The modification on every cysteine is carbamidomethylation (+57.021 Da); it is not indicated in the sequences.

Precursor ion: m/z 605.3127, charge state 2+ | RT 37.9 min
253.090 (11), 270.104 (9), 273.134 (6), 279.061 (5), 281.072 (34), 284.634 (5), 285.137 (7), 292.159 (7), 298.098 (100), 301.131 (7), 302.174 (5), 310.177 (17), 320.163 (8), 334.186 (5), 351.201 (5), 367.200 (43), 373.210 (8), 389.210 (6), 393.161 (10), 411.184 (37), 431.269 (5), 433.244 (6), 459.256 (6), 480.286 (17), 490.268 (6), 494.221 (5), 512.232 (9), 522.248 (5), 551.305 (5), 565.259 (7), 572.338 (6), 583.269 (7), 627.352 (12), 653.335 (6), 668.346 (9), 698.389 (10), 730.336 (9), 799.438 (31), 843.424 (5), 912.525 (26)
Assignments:
a2: 270.104
b2: 298.098
y2: 310.177
int. TAF: 320.163
y3: 367.200
b3: 411.184
int. LTAF: 433.244
y4: 480.286
b4-H2O: 494.221
b4: 512.232
b5-H2O: 565.259
b5: 583.269
y5: 627.352
y6: 698.389
b6: 730.336
y7: 799.438
b7: 843.424
y8: 912.525
Proposed sequence: CHLTAFLGYK
Confidence: almost certain
Formula: C56H84N14O14S
Calculated monoisotopic mass: 1208.6012 Da
Mass error: +8.0 ppm
Explained intensity: 68%
Bond coverage: 7 of 9
Measured neutral mass: 1208.611 Da

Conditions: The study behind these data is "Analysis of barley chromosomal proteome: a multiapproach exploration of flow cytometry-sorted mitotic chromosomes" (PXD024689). Species sampled: Hordeum vulgare. Sample details: strain: Morex. Digestion enzyme: trypsin. The mass spectrometer was maXis.